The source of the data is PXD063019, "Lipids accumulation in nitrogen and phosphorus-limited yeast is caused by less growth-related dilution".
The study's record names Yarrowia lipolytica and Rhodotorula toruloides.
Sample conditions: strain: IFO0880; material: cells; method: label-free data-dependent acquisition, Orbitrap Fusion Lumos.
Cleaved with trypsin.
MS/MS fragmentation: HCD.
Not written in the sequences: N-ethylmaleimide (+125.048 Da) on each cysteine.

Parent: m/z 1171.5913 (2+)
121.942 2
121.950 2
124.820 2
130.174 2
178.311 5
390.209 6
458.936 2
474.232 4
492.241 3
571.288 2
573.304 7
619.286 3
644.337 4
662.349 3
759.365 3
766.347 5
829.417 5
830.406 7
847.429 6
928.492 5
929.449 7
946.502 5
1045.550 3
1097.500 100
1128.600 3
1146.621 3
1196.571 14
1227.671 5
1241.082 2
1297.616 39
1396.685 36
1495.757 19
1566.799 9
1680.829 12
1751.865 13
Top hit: YLGGTVANAVVTVPAYFNDSQR (0.99)
Modified residues: none; Theoretical neutral mass: 2341.1703 Da; Mass error: -0.9 ppm; Explained intensity: 92%; Bond coverage: 12 of 21; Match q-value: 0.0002; Peptide ends: one end was not made by the enzyme
Labelled peaks: 390.209 = y3 | 474.232 = b5-H2O | 492.241 = b5 | 573.304 = b6-H2O | 619.286 = y5 | 644.337 = b7-H2O | 662.349 = b7 | 759.365 = b8-NH3 | 766.347 = y6 | 829.417 = b9-H2O | 830.406 = b9-NH3 | 847.429 = b9 | 928.492 = b10-H2O | 946.502 = b10 | 1045.550 = b11 | 1097.500 = y9 | 1128.600 = b12-H2O | 1146.621 = b12 | 1196.571 = y10 | 1227.671 = b13-H2O | 1297.616 = y11 | 1396.685 = y12 | 1495.757 = y13 | 1566.799 = y14 | 1680.829 = y15 | 1751.865 = y16